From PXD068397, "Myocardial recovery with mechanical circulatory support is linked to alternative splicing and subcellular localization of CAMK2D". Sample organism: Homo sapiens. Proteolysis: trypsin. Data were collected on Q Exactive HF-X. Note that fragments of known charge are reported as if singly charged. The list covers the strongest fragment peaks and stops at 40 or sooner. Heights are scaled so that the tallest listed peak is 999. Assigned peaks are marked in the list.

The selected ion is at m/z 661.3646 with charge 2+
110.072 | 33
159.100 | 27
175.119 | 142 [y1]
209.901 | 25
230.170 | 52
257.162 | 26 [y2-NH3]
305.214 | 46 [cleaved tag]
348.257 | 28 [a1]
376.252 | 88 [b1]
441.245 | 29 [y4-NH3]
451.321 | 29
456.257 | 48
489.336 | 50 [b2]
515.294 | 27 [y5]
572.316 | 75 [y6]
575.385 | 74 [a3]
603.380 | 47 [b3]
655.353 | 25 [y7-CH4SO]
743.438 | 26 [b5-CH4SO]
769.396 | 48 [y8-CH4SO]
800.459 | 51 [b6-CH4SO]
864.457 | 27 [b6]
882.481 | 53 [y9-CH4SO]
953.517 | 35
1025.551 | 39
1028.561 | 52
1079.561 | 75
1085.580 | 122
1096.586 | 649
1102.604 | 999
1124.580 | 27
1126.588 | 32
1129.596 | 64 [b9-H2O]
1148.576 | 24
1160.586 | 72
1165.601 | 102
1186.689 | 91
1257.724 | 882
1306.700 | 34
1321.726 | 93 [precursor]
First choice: [TMTpro]-ALNM[Oxidation]GGPSVR (very strong)
Mods: a TMTpro tag on the N-terminus and oxidation on M4; Formula: C49[13C]7H97N15[15N]2O17S; Monoisotopic mass: 1320.7145 Da; Intensity explained: 23%; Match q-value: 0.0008; From protein: Fibronectin type III and SPRY domain-containing protein 2 (FSD2, A1L4K1); Residues: 544-553; Organism: Homo sapiens